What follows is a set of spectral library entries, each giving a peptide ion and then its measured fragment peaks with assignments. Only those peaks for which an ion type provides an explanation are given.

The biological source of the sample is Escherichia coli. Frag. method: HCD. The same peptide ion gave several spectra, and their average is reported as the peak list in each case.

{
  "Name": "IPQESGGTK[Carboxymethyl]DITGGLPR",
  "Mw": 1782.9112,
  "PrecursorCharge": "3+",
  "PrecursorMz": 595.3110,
  "mz": [175.119, 183.149, 211.144, 255.145, 272.172, 355.161, 442.278, 499.298, 600.347, 713.431, 714.355, 778.391, 828.459],
  "h": [37, 19, 15, 14, 17, 23, 11, 68, 100, 40, 14, 54, 52],
  "assignment": ["y1", "a2", "b2", "y2-NH3", "y2", "internal PQE", "y4", "y5", "y6", "y7", "y14-H2O 2+", "y15-H2O 2+", "y8"]
}
Confidence: 0.99

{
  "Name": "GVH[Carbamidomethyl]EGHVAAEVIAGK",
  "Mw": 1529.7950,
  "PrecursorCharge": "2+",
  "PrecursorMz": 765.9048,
  "mz": [110.071, 129.102, 130.086, 147.112, 186.124, 204.135, 275.171, 333.168, 351.177, 388.255, 422.709, 458.225, 480.221, 487.327, 522.747, 537.245, 572.281, 628.823, 646.306, 664.343, 674.301, 687.860, 745.377, 756.898, 758.441, 773.367, 844.409, 857.507, 915.438, 994.566, 1044.486, 1051.591, 1143.555, 1180.635, 1256.643, 1327.671],
  "h": [6, 28, 7, 15, 11, 41, 51, 10, 19, 22, 9, 13, 19, 8, 100, 11, 72, 13, 5, 15, 12, 36, 5, 13, 14, 17, 14, 7, 8, 6, 28, 18, 33, 15, 23, 15],
  "assignment": ["imm(H)", "a2", "y1-NH3", "y1", "y2-H2O", "y2", "y3", "b3-H2O", "b3", "y4", "b8 2+", "b9 2+", "b4", "y5", "b10 2+", "b5", "b11 2+", "b12 2+", "a6", "b13 2+", "b6", "y13 2+", "a7", "prec-H2O 2+", "y8", "b7", "b8", "y9", "b9", "y10", "b10", "y11", "b11", "y12", "b12", "b13"]
}
Confidence: 0.95

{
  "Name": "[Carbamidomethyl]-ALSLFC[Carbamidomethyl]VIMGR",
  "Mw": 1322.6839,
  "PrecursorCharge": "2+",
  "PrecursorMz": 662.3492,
  "mz": [101.072, 120.082, 175.120, 201.124, 214.157, 232.143, 242.152, 311.174, 329.185, 363.184, 424.255, 476.273, 575.338, 735.367, 882.437, 995.530, 1082.568],
  "h": [41, 48, 10, 8, 100, 7, 22, 25, 7, 9, 9, 8, 10, 13, 29, 10, 55],
  "assignment": ["a1", "imm(F)", "y1", "internal LS", "a2", "y2", "b2", "b3-H2O", "b3", "y3", "b4-H2O", "y4", "y5", "y6", "y7", "y8", "y9"]
}
Confidence: 0.99

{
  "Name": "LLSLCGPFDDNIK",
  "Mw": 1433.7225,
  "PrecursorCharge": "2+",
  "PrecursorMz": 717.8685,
  "mz": [120.081, 127.086, 129.102, 130.086, 147.112, 155.081, 199.180, 217.099, 227.175, 296.196, 304.132, 314.206, 360.155, 374.239, 475.179, 489.267, 589.226, 604.293, 702.307, 751.359, 848.415, 905.437, 1008.445, 1121.541, 1122.526, 1208.564],
  "h": [37, 7, 21, 10, 22, 16, 100, 10, 57, 33, 12, 26, 9, 13, 8, 18, 8, 11, 4, 5, 20, 36, 49, 9, 5, 35],
  "assignment": ["imm(F)", "internal GP-CO", "y1-H2O", "y1-NH3", "y1", "internal GP", "a2", "internal LC", "b2", "b3-H2O", "internal SLC", "b3", "internal PFD", "y3", "internal PFDD", "y4", "internal PFDDN", "y5", "internal PFDDNI", "y6", "y7", "y8", "y9", "y10", "y10 isotope", "y11"]
}
Confidence: 0.99

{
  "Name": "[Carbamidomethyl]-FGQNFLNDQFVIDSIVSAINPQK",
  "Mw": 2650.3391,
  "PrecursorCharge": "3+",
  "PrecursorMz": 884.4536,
  "mz": [185.167, 201.125, 203.069, 213.162, 226.120, 228.136, 229.120, 230.079, 244.096, 258.147, 262.122, 275.173, 298.143, 316.151, 328.189, 358.138, 372.227, 390.180, 415.225, 468.259, 469.246, 486.272, 487.269, 504.223, 505.215, 599.356, 623.300, 634.264, 651.293, 670.397, 747.352, 757.427, 764.377, 856.496, 878.425, 879.417, 969.591, 993.448, 1056.611, 1104.486, 1121.511, 1171.641, 1251.549, 1268.586, 1284.728, 1367.656, 1368.641],
  "h": [11, 9, 7, 8, 23, 7, 9, 8, 6, 9, 10, 9, 27, 15, 9, 9, 100, 13, 7, 6, 18, 59, 11, 16, 7, 29, 8, 10, 58, 32, 14, 58, 22, 88, 14, 10, 11, 12, 16, 11, 35, 27, 12, 40, 17, 15, 13],
  "assignment": ["internal VI-CO", "internal SI", "internal DS", "internal VI", "internal PQ", "internal LN", "internal ID", "internal ND", "internal DQ", "y2-NH3", "b2", "y2", "internal IDS-H2O", "internal IDS", "internal VID", "internal NDQ", "y3", "b3", "internal VIDS", "y4-H2O", "y4-NH3", "y4", "y4 isotope", "b4", "internal NDQF", "y5", "a5", "b5-NH3", "b5", "y6", "b6-NH3", "y7", "b6", "y8", "b7", "b7 isotope", "y9", "b8", "y10", "b9-NH3", "b9", "y11", "b10-NH3", "b10", "y12", "b11", "b11 isotope"]
}
Confidence: 0.99